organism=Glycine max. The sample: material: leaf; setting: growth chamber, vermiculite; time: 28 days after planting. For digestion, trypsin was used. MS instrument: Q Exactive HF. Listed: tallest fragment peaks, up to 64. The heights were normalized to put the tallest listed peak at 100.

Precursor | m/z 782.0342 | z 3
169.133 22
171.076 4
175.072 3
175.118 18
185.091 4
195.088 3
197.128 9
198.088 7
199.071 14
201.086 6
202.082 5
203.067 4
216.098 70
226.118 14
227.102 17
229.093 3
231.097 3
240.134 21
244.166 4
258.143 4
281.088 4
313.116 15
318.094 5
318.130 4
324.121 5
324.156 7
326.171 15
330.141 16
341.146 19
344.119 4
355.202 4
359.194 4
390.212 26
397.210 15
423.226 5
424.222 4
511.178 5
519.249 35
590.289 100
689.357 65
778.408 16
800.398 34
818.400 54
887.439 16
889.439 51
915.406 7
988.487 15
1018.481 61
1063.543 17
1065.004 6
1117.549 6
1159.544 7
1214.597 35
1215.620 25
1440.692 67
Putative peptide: TNNSETEKPEPVEAEVAESQR, 99%
Mods: none
Theoretical neutral mass: 2343.0826 Da
Precursor error: -0.8 ppm
Explained intensity: 78%
Bond coverage: 13 of 20
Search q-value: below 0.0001
Protein match: Uncharacterized protein (LOC100776005, K7N2G0)
Location: 298-318
Species: Glycine max
Measured neutral mass: 2343.081 Da
Stretches of unproven order: T1-N2, S4-K8, P9-E10, S19-Q20
Peaks accounted for: y5+ (590.289); b2+ (216.098); y13+ (1440.692); y6+ (689.357); y9+ (1018.481); y7+ (818.400); y8+ (889.439); y11+ (1214.597); y4+ (519.249); y3+ (390.212); PV-CO internal (169.133); EK-H2O internal (240.134); y1+ (175.118); PE internal (227.102); b3+ (330.141); b3-NH3+ (313.116); PVEA internal (397.210); EPV internal (326.171); b2-NH3+ (199.071); PV internal (197.128); b2-H2O+ (198.088); PEP internal (324.156); y10+ (1117.549); y19++ (1065.004); EA internal (201.086); PEPV internal (423.226); NS internal (202.082); SET internal (318.130); TEK internal (359.194); EK internal (258.143); ET internal (231.097); NN internal (229.093)